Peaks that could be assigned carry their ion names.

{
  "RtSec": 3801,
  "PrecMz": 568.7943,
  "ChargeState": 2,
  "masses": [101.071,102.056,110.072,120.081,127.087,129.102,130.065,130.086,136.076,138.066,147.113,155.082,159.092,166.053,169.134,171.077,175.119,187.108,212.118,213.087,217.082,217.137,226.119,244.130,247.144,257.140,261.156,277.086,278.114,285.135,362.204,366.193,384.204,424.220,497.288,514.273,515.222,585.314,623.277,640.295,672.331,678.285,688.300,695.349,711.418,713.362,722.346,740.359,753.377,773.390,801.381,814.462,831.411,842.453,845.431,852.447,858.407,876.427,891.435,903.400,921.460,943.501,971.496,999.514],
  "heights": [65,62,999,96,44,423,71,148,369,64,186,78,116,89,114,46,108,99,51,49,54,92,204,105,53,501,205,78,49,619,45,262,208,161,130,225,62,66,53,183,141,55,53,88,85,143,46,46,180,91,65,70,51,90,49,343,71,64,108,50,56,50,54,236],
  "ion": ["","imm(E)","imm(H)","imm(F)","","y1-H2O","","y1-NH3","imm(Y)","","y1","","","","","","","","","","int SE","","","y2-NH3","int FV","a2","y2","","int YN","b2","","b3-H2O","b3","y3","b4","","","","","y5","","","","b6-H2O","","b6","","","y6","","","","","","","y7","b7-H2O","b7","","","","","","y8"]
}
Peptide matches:
* HFVISEYNK (firm)
Mods: none
Molecular formula: C53H77N13O15
Precursor mass error: +6.9 ppm
Intensity explained: 67%
Backbone bonds with an ion: 7 of 8
Protein match: Cystatin-SA (CST2, P09228)
Residues: 49-57
Taxon: Homo sapiens
Order not fixed by the main ion series: S5-E6

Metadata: The sample is from Homo sapiens. Experimental condition: material: stimulated saliva; extract: LysC and trypsin digest; method: nano-LC C18 reversed phase, Q Exactive HF, top12 DDA HCD. The fragmentation method was HCD.